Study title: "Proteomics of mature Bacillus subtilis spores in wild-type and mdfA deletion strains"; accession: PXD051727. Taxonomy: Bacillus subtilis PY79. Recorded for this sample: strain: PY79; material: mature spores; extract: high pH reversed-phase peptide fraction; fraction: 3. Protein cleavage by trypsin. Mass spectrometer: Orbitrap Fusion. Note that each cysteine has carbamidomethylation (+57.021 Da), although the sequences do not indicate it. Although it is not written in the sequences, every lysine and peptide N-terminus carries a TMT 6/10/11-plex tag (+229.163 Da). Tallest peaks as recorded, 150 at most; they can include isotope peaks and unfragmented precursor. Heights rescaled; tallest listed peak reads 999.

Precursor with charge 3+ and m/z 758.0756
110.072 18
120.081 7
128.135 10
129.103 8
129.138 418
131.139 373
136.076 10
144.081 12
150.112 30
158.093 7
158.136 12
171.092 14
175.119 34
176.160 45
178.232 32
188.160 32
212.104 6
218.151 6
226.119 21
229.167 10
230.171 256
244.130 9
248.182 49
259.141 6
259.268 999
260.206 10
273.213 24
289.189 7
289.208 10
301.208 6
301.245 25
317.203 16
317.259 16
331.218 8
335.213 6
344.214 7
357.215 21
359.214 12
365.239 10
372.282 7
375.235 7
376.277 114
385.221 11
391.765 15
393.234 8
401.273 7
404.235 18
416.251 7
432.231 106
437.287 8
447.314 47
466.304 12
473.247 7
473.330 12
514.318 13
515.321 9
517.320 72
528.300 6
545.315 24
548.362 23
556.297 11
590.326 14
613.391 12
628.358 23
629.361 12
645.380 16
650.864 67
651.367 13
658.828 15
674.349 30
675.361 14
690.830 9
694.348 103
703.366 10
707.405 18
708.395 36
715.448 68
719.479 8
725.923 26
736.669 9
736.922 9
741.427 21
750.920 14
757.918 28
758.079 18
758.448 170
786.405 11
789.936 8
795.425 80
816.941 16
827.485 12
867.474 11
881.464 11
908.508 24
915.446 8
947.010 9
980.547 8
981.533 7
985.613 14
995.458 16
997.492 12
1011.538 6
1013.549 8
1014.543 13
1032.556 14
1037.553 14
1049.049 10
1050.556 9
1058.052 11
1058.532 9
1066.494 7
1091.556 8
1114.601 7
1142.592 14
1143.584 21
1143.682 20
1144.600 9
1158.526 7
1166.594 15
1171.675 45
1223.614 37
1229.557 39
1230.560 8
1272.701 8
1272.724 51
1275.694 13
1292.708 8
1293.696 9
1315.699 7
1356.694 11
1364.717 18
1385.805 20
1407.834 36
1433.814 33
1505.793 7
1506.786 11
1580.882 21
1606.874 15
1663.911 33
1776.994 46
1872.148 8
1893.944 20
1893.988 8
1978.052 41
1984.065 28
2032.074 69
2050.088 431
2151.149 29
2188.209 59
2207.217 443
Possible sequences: {"SDIM[Oxidation]KGEEISCTAK": "very high, 99%"}
Modified residues: oxidation on M4 | Molecular formula: C87[13C]12H169N20[15N]3O32S2 | Calculated mass: 2271.2059 Da | Matched intensity: 32% | Backbone bonds with an ion: 13 of 13 | From protein: tRNA-specific 2-thiouridylase MnmA (mnmA, O35020) | Residues: 294-307 | Species: Bacillus subtilis | Residues whose order the peaks leave open: none
Peak identities: tag reporter (128.14) | tag reporter (129.14) | tag reporter (131.14) | cleaved tag (230.17) | a1 (289.21) | b1 (317.20) | y1 (376.28) | a2 (404.24) | b2 (432.23) | y2 (447.31) | a3 (517.32) | b3 (545.32) | y3 (548.36) | y4 (708.40) | precursor+++ (758.08) | y5 (795.43) | y6 (908.51) | b5-CH4SO (985.61) | y7 (1037.55) | y8 (1166.59) | b7-CH4SO (1171.68) | y9 (1223.61) | b8 (1364.72) | y10 (1580.88) | y11-CH4SO (1663.91) | y12-CH4SO (1776.99)